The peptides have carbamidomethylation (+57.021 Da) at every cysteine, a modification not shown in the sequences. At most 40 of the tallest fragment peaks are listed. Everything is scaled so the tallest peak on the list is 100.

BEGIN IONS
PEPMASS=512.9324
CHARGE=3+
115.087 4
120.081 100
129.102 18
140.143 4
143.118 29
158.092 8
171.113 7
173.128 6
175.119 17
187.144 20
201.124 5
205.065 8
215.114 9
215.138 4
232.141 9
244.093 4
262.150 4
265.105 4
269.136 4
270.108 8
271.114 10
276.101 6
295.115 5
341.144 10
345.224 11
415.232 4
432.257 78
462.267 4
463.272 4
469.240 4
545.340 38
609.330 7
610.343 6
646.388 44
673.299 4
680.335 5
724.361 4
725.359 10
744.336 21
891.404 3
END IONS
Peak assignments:
  120.08 imm. F
  143.12 internal LG-CO
  158.09 y1-NH3
  171.11 internal LG
  173.13 internal IS-CO
  175.12 y1
  187.14 internal TI-CO
  201.12 internal IS
  205.07 b2
  215.11 y2-NH3
  215.14 internal TI
  232.14 y2
  244.09 internal GDA
  270.11 internal PGD
  276.10 b3
  341.14 internal PGDA
  345.22 y3
  415.23 y4-NH3
  432.26 y4
  545.34 y5
  646.39 y6
  673.30 b7
  680.34 b8-CH4SO
  744.34 b8
  891.40 b9
Best hit: M(ox)GAKPGDAFTISLGR (confidence 0.99)
Modifications: oxidation on M1; Calculated mass: 1535.7766 Da; Cleavages seen: 10 of 14; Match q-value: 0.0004; Observed mass: 1535.775 Da; Residues whose order the peaks leave open: M1-G2, K4-D7

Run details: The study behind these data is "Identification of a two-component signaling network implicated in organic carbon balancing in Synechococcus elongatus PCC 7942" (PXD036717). Taxonomy: Synechococcus elongatus PCC 7942 = FACHB-805. Conditions of this sample: strain: PCC 7942; material: cells; genotype: sucrose export strain (CscB-SPS); extract: streptavidin-enriched biotinylated proteins; comparison: ManS-APEX2 bait versus parent strain without fusion. Enzyme used for proteolysis: trypsin. Data were collected on Q Exactive. Where isotope peaks gave a fragment's charge, it was converted to its singly charged m/z.